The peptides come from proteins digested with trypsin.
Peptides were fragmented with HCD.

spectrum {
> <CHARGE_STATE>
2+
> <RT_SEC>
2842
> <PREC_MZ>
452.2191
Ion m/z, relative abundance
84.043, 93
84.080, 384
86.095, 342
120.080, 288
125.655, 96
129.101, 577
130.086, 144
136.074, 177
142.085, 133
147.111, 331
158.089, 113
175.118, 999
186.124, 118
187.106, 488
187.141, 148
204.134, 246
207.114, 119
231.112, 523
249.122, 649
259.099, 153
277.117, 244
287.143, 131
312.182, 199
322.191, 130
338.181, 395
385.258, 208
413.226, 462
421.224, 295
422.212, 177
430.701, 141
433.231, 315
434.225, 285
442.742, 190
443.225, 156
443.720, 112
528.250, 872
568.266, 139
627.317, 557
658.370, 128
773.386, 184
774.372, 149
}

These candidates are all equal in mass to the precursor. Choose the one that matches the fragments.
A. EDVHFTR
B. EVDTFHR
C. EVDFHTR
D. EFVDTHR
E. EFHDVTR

The answer is D.

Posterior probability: 98%
Fragment matches: 175.118: y1, 312.182: y2, 413.226: y3, 528.250: y4, 627.317: y5, 277.117: b2, 249.122: a2, 84.043: imm. E-H2O, 120.080: imm. F